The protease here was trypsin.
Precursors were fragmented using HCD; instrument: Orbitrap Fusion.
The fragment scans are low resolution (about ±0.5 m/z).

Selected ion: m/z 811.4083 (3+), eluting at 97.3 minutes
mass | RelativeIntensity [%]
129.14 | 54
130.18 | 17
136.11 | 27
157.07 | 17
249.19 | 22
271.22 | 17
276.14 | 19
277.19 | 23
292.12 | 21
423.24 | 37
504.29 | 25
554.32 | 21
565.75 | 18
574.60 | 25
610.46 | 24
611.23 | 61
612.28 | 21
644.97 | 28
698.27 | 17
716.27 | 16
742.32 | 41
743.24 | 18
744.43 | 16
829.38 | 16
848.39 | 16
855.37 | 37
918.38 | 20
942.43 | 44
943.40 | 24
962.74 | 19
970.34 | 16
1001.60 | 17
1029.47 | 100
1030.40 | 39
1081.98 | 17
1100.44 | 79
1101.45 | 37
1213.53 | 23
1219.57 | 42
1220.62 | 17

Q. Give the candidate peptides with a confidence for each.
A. {"IYKVPSTETEALASSLMGMFEK": "near certain, 99%"}

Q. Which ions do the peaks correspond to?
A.
mz,ion
276.14,y2
423.24,y3
554.32,y4
611.23,y5
742.32,y6
855.37,y7
942.43,y8
1029.47,y9
1100.44,y10
1213.53,y11
277.19,b2
504.29,b4
918.38,b8
1219.57,b11
610.46,b11++
129.14,y1-H2O
1001.60,b9-H2O
249.19,a2
136.11,Imm-Y
612.28,y5 M+1
743.24,y6 M+1
943.40,y8 M+1
1030.40,y9 M+1
1101.45,y10 M+1
1220.62,b11 M+1

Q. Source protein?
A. Rab GDP dissociation inhibitor (XELAEV_18017866mg, A0A974DER7), residues 116 to 137; the same sequence is also encoded elsewhere (other genes: 1).

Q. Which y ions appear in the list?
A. y2, y3, y4, y5, y6, y7, y8, y9, y10 and y11.

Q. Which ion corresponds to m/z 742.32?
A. At m/z 742.32 the ion is y6, which denotes the last 6 residues (MGMFEK), charge 1+.